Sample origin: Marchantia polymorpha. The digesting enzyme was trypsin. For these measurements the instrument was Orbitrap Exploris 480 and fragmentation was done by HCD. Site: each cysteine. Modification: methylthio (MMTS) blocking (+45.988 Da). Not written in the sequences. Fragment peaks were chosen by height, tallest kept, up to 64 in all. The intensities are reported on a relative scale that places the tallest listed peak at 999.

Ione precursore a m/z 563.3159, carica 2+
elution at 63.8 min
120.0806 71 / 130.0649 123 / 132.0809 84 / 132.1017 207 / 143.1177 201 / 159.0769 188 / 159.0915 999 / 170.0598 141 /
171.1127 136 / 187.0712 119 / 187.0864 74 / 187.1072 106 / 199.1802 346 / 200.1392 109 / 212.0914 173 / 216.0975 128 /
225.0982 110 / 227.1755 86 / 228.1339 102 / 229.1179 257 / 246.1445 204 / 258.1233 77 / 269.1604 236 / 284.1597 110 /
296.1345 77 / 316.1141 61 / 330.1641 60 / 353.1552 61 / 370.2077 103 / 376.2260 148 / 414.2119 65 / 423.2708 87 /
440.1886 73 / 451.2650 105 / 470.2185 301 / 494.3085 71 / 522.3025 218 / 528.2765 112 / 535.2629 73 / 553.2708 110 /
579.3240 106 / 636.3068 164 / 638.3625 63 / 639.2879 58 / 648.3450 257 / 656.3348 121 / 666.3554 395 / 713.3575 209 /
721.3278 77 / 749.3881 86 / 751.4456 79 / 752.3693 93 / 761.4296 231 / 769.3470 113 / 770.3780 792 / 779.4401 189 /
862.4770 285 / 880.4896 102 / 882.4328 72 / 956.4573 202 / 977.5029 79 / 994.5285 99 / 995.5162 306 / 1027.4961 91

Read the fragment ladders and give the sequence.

Neutral mass 1124.617 Da (precursor m/z 563.3159, 2+).

b-ion ladder, read starting at the N-terminus, from a single proton (1.007):
b2 227.1755: +226.1682 = maybe L/I + L/I
b4 451.2650: +224.0895 = a gap that fits H + S (order open)
b5 522.3025: +71.0375 = A
b6 579.3240: +57.0215 = G
b7 666.3554: +87.0314 = S
b8 779.4401: +113.0847 = L/I
b9 880.4896: +101.0495 = T
b10 994.5285: +114.0389 = N
The whole peptide (MH+ - H2O) lies 113.09 above the last b ion, matching L/I

These singly charged ions give only part of the sequence: <gap 226.1682><gap 224.0895>AGSLTNL. L = Leu or Ile.

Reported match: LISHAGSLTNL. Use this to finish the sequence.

LI weighs 226.168, for the gap of 226.1682.
SH weighs 224.091, for the gap of 224.0895.
The peptide's calculated mass is 1124.619 Da.

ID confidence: high, 99%
Assignments:
ion	m/z
y1	132.1017
y2	246.1445
b2	227.1755
b4	451.2650
b5	522.3025
b6	579.3240
b7	666.3554
b8	779.4401
b9	880.4896
b10	994.5285
y2-H2O	228.1339
y2-NH3	229.1179
y3-NH3	330.1641
y9-NH3	882.4328
y10-NH3	995.5162
b7-H2O	648.3450
b8-H2O	761.4296
b9-H2O	862.4770
b10-NH3	977.5029
a2	199.1802
a4	423.2708
a5	494.3085
a7	638.3625
a8	751.4456
int(AGS)	216.0975
int(SHA)	296.1345
int(SHAG)	353.1552